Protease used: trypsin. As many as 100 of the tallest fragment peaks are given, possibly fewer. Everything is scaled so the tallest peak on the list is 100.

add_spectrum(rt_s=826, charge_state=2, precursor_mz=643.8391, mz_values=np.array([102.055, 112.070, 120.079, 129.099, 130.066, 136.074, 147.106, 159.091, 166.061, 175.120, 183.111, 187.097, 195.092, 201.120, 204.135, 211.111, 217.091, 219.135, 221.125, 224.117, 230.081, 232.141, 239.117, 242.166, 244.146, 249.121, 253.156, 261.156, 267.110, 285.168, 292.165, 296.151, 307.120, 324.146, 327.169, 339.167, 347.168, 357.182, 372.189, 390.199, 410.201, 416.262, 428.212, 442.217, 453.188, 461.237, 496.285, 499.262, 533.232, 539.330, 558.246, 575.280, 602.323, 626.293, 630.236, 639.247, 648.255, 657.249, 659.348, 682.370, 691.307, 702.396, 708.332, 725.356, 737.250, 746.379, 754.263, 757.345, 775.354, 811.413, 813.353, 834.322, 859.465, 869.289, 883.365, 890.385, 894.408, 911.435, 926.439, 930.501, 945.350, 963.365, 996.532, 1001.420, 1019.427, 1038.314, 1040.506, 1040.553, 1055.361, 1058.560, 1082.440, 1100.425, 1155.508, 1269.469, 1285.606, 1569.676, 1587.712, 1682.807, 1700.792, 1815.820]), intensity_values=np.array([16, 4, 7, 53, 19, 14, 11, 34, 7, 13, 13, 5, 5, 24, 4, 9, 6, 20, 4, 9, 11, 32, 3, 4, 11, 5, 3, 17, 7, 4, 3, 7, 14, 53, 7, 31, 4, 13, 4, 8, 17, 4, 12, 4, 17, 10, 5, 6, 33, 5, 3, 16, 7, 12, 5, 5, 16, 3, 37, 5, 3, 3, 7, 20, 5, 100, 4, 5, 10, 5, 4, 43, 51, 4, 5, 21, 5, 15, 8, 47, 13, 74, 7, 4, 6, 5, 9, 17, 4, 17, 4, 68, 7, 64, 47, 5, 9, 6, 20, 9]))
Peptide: EVQALSGGELQR, high
PTMs: none
Elemental formula: C53H91N17O20
Calculated mass: 1285.6626 Da
Precursor error: +0.8 ppm
Backbone bonds with an ion: 8 of 11
Observed mass: 1285.664 Da
Order not shown by the fragments: E1-V2, G8-E9, L10-Q11
Peak identities:
175.120 y1
416.262 y3
602.323 y5
659.348 y6
746.379 y7
859.465 y8
930.501 y9
1058.560 y10
428.212 b4
285.168 y2-H2O
1040.553 y10-H2O
211.111 b2-H2O
339.167 b3-H2O
410.201 b4-H2O
102.055 a1
Probably co-isolated: NDIRPEWEDEANAEGGK [z=3] - y2 204.135, y3 261.156, y4 390.199, y5 461.237, b4 499.262, y6 575.280, b6 725.356, y8 775.354, y9 890.385, b7 911.435, y10 1019.427, b9 1155.508, y14 1587.712, y15 1700.792, y16 1815.820